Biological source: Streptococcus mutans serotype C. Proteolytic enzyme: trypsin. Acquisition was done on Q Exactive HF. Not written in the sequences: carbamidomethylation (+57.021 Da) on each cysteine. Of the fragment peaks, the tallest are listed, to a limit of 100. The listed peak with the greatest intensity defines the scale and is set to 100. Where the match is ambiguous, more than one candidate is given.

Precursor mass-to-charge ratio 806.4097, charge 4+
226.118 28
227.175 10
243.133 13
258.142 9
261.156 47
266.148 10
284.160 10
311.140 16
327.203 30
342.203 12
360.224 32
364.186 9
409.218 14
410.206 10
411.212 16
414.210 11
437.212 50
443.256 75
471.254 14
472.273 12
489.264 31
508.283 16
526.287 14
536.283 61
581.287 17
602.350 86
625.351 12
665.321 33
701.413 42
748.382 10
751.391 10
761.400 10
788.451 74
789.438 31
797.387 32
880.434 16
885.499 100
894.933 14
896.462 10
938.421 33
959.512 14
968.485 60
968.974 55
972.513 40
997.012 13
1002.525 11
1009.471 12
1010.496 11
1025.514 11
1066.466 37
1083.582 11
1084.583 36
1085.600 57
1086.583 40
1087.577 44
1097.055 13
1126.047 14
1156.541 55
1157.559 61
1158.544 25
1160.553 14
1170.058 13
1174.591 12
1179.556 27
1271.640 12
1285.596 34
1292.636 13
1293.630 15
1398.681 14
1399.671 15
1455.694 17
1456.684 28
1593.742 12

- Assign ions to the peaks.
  {"y2 +NK": 261.156, "y3 +V": 360.224, "y4 +E": 489.264, "y5 +L": 602.350, "y6 +V": 701.413, "y7 +S": 788.451, "y8 +P": 885.499, "y8++": 443.256, "y10 +DS": 1087.577, "y11 +S": 1174.591, "y24+++": 896.462, "b4": 437.212, "b5 +V": 536.283, "b6 +E": 665.321, "b9 +TGD": 938.421, "b10 +Q": 1066.466, "b11 +I": 1179.556, "b12 +I": 1292.636, "b13 +Y": 1455.694, "b16++ +HPV": 894.933, "b17++ +F": 968.485, "b20++ +ISD": 1126.047, "y4-H2O": 471.254, "y6-H2O++": 342.203, "y11-NH3": 1157.559, "b11-H2O++": 581.287, "b21-H2O++": 1160.553, "a4": 409.218, "a5": 508.283, "internal II": 227.175, "internal EI": 243.133, "internal PSV-H2O": 266.148, "internal PSV": 284.160, "internal IYH": 414.210, "internal PSVLE": 526.287, "internal PSVLEV": 625.351, "b12 isotope": 1293.630}

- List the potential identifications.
  1) GEIHVETGDQIIYHPVFISDSPSVLEVNK, probability 0.99

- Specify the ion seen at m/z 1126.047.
  The peak at m/z 1126.047 comes from b20++, that is, the first 20 residues (GEIHVETGDQIIYHPVFISD), charge 2+.

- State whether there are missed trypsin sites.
  Count: 0.